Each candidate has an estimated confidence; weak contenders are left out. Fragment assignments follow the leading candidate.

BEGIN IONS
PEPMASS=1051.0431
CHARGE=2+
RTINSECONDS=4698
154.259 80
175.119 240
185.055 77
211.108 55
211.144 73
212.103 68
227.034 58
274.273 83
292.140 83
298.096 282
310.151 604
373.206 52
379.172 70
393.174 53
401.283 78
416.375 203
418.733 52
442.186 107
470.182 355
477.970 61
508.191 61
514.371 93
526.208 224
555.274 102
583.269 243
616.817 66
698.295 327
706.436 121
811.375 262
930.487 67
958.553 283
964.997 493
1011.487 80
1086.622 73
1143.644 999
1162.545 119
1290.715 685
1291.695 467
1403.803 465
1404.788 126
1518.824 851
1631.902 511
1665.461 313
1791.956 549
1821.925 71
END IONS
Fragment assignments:
  175.12 y1
  401.28 y3
  514.37 y4
  958.55 y8
  1086.62 y9
  1143.64 y10
  1290.72 y11
  1403.80 y12
  1518.82 y13
  1631.90 y14
  1791.96 y15
  965.00 y16 2+
  310.15 b3
  470.18 b4
  583.27 b5
  698.30 b6
  811.38 b7
  292.14 b3-H2O
  442.19 a4
  555.27 a5
  298.10 int(HC[+57.0215])
  526.21 int(HC[+57.0215]ID)
Match: TAHC[+57.0215]IDLFGQSVEELLLR
Probability: 99%
Chemical formula: C92H149N25O29S
Matched intensity: 76%
Precursor neutral mass: 2100.072 Da
Order not shown by the fragments: T1-A2, S11-E14

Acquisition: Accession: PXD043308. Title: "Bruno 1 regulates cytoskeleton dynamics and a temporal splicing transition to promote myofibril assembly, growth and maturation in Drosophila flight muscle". Sampled organism(s): Drosophila melanogaster. Experimental condition: material: flight muscle. Protease: trypsin. Fragmentation by HCD; spectra measured on Q Exactive HF.